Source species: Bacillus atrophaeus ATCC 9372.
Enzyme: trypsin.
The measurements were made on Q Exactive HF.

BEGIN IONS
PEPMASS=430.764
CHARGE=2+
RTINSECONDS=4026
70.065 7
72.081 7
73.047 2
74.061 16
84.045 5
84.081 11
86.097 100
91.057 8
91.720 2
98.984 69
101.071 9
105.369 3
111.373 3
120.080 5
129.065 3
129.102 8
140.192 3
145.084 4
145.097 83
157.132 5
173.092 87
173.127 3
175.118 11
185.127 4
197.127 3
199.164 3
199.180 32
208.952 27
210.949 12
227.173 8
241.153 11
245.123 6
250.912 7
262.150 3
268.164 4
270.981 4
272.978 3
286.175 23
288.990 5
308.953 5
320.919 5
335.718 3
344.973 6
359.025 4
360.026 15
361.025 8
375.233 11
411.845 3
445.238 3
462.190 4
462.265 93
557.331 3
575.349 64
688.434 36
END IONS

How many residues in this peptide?
Length: 8 residues.

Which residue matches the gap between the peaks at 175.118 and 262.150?
It works out to 87.032, which fits serine (S) (residue mass 87.032).

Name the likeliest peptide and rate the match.
TALISLSR (99%)

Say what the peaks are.
74.06 [a1], 86.10 [imm L/I], 145.10 [a2], 157.13 [int(AL-28)], 173.09 [b2], 175.12 [y1], 185.13 [int(AL)], 199.18 [int(LI-28)], 227.17 [int(LI)], 245.12 [y2-17], 262.15 [y2], 268.16 [b3-18], 286.18 [b3], 335.72 [y6-18^2], 375.23 [y3], 445.24 [y4-17], 462.27 [y4], 575.35 [y5], 688.43 [y6]

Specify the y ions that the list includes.
y1, y2, y3, y4, y5 and y6.

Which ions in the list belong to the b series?
b2 and b3.